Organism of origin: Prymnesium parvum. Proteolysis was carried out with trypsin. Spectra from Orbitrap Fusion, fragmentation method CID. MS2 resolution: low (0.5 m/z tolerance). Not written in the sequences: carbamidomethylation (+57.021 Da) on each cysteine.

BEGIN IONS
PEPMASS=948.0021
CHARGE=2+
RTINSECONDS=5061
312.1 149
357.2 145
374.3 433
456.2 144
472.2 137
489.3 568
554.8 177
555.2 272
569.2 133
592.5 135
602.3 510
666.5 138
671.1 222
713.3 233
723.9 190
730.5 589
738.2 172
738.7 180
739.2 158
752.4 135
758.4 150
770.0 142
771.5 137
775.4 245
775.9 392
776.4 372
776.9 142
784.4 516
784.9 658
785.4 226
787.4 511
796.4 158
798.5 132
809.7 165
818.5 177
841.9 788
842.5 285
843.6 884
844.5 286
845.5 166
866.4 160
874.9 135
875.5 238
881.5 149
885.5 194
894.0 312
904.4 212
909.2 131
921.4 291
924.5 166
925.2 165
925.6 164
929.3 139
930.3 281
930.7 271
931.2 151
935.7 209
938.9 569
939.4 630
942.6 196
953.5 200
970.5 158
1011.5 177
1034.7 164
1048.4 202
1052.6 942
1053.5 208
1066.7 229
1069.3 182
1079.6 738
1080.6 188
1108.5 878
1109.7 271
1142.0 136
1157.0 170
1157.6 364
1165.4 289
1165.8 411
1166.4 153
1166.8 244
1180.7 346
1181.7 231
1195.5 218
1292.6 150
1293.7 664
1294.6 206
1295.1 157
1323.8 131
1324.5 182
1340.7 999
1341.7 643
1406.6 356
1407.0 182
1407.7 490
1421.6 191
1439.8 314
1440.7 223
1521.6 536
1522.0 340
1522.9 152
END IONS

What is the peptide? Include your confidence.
{"VLDQVCTHVLQIDNLK": "99%"}

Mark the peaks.
- 374.3: y(3)
- 489.3: y(4)
- 602.3: y(5)
- 730.5: y(6)
- 843.6: y(7)
- 942.6: y(8)
- 1079.6: y(9)
- 1180.7: y(10)
- 1340.7: y(11)
- 671.1: y(11) 2+
- 1439.8: y(12)
- 784.4: y(13) 2+
- 841.9: y(14) 2+
- 456.2: b(4)
- 555.2: b(5)
- 953.5: b(8)
- 1052.6: b(9)
- 1165.8: b(10)
- 1293.7: b(11)
- 1406.6: b(12)
- 1323.8: y(11)-NH3
- 798.5: b(7)-H2O
- 938.9: prec-H2O 2+
- 844.5: y(7) iso1
- 1053.5: b(9) iso1
- 1080.6: y(9) iso1
- 1181.7: y(10) iso1
- 1294.6: b(11) iso1
- 1341.7: y(11) iso1
- 1440.7: y(12) iso1

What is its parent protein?
ABC transporter domain-containing protein (AB1Y20_005877, A0AB34J0P1), residues 595 to 610.

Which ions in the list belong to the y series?
y3, y4, y5, y6, y7, y8, y9, y10, y11, y12, y13 and y14.

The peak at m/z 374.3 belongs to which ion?
The signal at m/z 374.3 corresponds to y(3), namely the last 3 residues (NLK), charge 1+.

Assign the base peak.
You are looking at y(11) at m/z 1340.7, which corresponds to the last 11 residues (CTHVLQIDNLK), charge 1+.